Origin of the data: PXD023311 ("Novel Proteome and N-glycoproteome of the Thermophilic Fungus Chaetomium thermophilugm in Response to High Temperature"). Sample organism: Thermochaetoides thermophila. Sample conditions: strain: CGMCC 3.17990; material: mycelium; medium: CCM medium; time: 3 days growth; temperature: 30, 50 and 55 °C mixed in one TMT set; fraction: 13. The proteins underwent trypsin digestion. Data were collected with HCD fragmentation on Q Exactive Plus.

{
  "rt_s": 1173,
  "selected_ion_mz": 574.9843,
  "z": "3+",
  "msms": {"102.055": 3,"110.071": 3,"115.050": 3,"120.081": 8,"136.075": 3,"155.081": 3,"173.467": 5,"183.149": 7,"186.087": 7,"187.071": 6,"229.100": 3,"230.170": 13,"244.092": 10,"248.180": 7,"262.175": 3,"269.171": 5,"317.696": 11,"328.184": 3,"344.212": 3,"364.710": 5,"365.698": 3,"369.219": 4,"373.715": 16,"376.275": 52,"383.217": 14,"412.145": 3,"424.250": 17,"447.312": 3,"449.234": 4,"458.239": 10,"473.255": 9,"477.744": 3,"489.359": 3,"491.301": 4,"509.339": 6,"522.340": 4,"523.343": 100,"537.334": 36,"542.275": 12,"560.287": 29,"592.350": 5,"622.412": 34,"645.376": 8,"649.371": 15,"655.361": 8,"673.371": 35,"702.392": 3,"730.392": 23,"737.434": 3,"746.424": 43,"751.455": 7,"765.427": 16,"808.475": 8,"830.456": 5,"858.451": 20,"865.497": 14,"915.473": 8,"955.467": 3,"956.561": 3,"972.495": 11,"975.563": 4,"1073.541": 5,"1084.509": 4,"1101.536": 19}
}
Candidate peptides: {"[+229.1629]-NESLGQGGEVFK[+229.1629]": 0.99}
Modifications: a TMT 6/10/11-plex tag on the N-terminus and a TMT 6/10/11-plex tag on K12
Chemical formula: C70[13C]8H125N17[15N]2O24
Monoisotopic mass: 1721.9354 Da
Mass error: -2.5 ppm
Share of listed intensity explained: 65%
Cleavages seen: 11 of 11
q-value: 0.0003
Source protein: homogentisate 1,2-dioxygenase (CTHT_0044520, G0S946)
Location: 88-99
Observed mass: 1721.931 Da
Residues the ladder does not order: none
Peaks accounted for: {"Imm-E": 102.055, "int(GG)": 115.050, "Imm-F": 120.081, "int(GQ)": 186.087, "int(GE)": 187.071, "cleaved tag": 230.170, "int(GGE)": 244.092, "y2++": 262.175, "b1+": 344.212, "y1+": 376.275, "y6-H2O++": 424.250, "b2+": 473.255, "y2+": 523.343, "b3-H2O+": 542.275, "b3+": 560.287, "y3+": 622.412, "a4+": 645.376, "b4-H2O+": 655.361, "b4+": 673.371, "a5+": 702.392, "b5+": 730.392, "y4+": 751.455, "y5+": 808.475, "a6+": 830.456, "b6+": 858.451, "y6+": 865.497, "b7+": 915.473, "b8-NH3+": 955.467, "b8+": 972.495, "a9+": 1073.541, "b9-NH3+": 1084.509, "b9+": 1101.536}
Likely also present: [+229.1629]-GHIPMPLPGTDK[+229.1629], charge 3, m/z 574.33; its peaks: y2+ 491.301, b3+ 537.334, y3+ 592.350, y4+ 649.371, y5+ 746.424, b5+ 765.427, y7+ 956.561, b7+ 975.563